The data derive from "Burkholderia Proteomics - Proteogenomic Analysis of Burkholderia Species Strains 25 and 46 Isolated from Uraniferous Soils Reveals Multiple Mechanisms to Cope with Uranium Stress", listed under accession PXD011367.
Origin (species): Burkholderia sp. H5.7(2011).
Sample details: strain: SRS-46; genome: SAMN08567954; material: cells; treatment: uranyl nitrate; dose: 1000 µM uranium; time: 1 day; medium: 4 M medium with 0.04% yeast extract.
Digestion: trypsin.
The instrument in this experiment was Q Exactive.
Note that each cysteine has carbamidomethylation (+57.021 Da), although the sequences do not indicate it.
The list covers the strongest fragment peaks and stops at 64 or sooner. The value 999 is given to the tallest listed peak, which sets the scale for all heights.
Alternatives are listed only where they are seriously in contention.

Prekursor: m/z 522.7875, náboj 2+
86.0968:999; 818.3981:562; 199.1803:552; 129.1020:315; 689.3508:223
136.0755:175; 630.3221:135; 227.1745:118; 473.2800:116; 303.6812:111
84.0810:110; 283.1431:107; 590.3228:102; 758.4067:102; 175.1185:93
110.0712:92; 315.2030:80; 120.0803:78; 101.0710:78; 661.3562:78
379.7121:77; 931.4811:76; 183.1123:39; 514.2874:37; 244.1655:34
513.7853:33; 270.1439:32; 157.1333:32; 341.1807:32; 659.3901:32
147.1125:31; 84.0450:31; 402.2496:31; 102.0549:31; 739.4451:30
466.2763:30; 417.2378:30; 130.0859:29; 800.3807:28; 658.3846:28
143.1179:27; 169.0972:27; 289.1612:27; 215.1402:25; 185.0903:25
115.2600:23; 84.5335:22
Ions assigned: imm E-H2O = 84.0450; imm L/I = 86.0968; imm E = 102.0549; y1 = 175.1185; a2 = 199.1803; b2 = 227.1745; y2 = 289.1612; y4 = 473.2800; precursor-H2O^2+ = 513.7853; precursor-H2O^2+ isotope = 514.2874; y6 = 689.3508; y7-H2O = 800.3807; y7 = 818.3981; y8 = 931.4811
Matches:
1. LIESEALNR - 99%
PTMs: none
Chemical formula: C44H77N13O16
Mass error: -0.6 ppm
Matched intensity: 57%
Stretches of unproven order: S4-E5, A6-L7